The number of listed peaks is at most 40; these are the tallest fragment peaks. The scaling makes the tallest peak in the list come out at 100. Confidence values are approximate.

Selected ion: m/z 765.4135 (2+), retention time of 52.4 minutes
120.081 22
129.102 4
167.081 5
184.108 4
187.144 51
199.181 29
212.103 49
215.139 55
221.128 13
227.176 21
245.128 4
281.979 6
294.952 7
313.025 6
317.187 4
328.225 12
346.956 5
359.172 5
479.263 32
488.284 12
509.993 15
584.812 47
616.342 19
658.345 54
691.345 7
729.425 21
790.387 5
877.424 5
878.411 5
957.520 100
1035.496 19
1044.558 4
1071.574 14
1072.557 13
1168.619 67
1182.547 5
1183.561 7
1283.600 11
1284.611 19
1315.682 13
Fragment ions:
| m/z | ion |
|---|---|
| 957.52 | y8 |
| 1168.62 | y10 |
| 215.14 | b2 |
| 658.35 | y11^2 |
| 187.14 | a2 |
| 212.10 | internal PN |
| 584.81 | y10^2 |
| 479.26 | y8^2 |
| 120.08 | imm. F |
| 729.43 | y6 |
| 616.34 | y5 |
| 1071.57 | y9 |
| 1315.68 | y11 |
| 488.28 | y4 |
| 359.17 | internal FPN |
| 184.11 | internal PN-28 |
| 245.13 | internal FP |
Putative peptide: TIFPNPMLQEAIR, 99%
Mods: none
Explained intensity: 71%
Protein match: Baculoviral IAP repeat-containing protein 8 (BIRC8, Q96P09)
Protein positions: 108-120
Precursor neutral mass: 1528.812 Da
Stretches of unproven order: T1-I2, P6-M7, E10-R13

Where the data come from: organism=Homo sapiens. Fragmentation technique: HCD.